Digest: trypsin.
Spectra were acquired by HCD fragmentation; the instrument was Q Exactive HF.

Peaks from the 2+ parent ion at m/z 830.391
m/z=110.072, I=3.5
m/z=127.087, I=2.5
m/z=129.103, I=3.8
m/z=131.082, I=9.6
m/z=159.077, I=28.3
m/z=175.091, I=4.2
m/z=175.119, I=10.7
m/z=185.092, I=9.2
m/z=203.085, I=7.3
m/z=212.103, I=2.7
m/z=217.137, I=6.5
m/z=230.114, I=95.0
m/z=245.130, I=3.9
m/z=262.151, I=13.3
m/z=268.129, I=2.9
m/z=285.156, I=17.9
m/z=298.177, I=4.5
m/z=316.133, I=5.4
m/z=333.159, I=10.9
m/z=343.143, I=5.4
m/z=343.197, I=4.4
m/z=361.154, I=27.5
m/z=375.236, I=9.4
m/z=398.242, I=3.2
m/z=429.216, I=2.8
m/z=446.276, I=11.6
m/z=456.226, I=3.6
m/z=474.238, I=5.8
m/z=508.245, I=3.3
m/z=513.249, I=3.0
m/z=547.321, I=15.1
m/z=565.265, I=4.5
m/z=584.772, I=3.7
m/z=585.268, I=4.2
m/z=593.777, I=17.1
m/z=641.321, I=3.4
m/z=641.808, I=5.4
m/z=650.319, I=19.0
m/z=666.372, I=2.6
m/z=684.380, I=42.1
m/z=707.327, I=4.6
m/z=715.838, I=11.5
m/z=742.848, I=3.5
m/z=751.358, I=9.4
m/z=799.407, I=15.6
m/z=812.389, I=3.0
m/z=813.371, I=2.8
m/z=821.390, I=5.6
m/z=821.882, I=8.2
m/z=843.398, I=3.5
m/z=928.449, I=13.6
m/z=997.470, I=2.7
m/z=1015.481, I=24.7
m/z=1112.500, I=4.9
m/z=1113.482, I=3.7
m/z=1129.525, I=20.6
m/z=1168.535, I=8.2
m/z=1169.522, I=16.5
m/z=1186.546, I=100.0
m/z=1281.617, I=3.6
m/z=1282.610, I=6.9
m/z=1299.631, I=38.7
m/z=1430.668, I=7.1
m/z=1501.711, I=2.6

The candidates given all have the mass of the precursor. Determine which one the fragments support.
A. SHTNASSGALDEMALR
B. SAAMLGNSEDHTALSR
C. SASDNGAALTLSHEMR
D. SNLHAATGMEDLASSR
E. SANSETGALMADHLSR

Select B (SAAMLGNSEDHTALSR).

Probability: 99%
Interpreted peaks:
| m/z | ion |
|---|---|
| 110.072 | H immonium |
| 131.082 | a2 |
| 159.077 | b2 |
| 175.091 | int. AM-CO |
| 175.119 | y1 |
| 203.085 | int. AM |
| 212.103 | b3-H2O |
| 217.137 | int. ML-CO |
| 230.114 | b3 |
| 245.130 | int. ML |
| 262.151 | y2 |
| 285.156 | int. LGN |
| 333.159 | a4 |
| 343.143 | b4-H2O |
| 361.154 | b4 |
| 375.236 | y3 |
| 446.276 | y4 |
| 456.226 | b5-H2O |
| 474.238 | b5 |
| 508.245 | y9^2+ |
| 513.249 | b6-H2O |
| 547.321 | y5 |
| 565.265 | y10^2+ |
| 584.772 | y11-H2O^2+ |
| 585.268 | y11-NH3^2+ |
| 593.777 | y11^2+ |
| 641.808 | y12-NH3^2+ |
| 650.319 | y12^2+ |
| 666.372 | y6-H2O |
| 684.380 | y6 |
| 707.327 | y13-NH3^2+ |
| 715.838 | y13^2+ |
| 742.848 | y14-NH3^2+ |
| 751.358 | y14^2+ |
| 799.407 | y7 |
| 821.390 | p-H2O^2+ |
| 821.882 | p-NH3^2+ |
| 928.449 | y8 |
| 997.470 | y9-H2O |
| 1015.481 | y9 |
| 1112.500 | y10-NH3 |
| 1129.525 | y10 |
| 1168.535 | y11-H2O |
| 1169.522 | y11-NH3 |
| 1186.546 | y11 |
| 1281.617 | y12-H2O |
| 1282.610 | y12-NH3 |
| 1299.631 | y12 |
| 1430.668 | y13 |
| 1501.711 | y14 |